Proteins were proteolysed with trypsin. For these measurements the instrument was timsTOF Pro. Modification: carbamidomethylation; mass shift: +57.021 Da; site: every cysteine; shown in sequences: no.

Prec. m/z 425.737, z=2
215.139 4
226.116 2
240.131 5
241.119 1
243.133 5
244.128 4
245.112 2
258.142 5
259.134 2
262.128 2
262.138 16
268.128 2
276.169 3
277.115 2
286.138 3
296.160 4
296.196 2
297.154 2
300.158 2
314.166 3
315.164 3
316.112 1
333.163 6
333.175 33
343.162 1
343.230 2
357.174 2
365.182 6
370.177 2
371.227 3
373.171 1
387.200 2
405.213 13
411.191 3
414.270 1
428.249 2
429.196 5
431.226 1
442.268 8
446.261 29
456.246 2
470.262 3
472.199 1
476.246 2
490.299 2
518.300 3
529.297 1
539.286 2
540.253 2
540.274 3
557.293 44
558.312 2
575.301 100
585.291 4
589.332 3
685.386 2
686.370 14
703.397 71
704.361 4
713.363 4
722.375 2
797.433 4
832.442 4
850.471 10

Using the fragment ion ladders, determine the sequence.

The precursor's neutral mass is 849.459 Da, given m/z 425.737 and charge 2+.

y ladder (C-terminus first), start = water + proton (19.018):
y2 262.138: +243.120 = a mass that would fit D + K, or G + W, or R + S
y3 333.175: +71.037 = A
y4 446.261: +113.086 = L/I
y5 575.301: +129.040 = E
y6 703.397: +128.096 = K
Remainder from the last y ion to MH+: 147.07 = F

We read the b series from the N-terminus, starting from a proton (1.007):
b2 276.169: +275.162 = a mass that would fit F + K
b3 405.213: +129.044 = E
b4 518.300: +113.087 = L/I
b5 589.332: +71.032 = A
b6 704.361: +115.029 = D
Gap between the last b ion and the whole peptide (MH+, less water): 128.10 = K

The peptide matched here is FKELADK; its mass is calculated as 849.460 Da. Caveat: nothing in these steps tells L from I.

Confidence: 0.99
Fragment assignments: 215.139: int. EL-CO, 243.133: int. EL, 244.128: y2-H2O+, 245.112: y2-NH3+, 258.142: int. KE, 262.138: y2+, 276.169: b2+, 315.164: y3-H2O+, 333.175: y3+, 371.227: int. KEL, 387.200: b3-H2O+, 405.213: b3+, 428.249: y4-H2O+, 429.196: int. ELAD, 442.268: int. KELA, 446.261: y4+, 490.299: a4+, 518.300: b4+, 557.293: y5-H2O+, 575.301: y5+, 589.332: b5+, 685.386: y6-H2O+, 686.370: y6-NH3+, 703.397: y6+, 704.361: b6+, 850.471: precursor+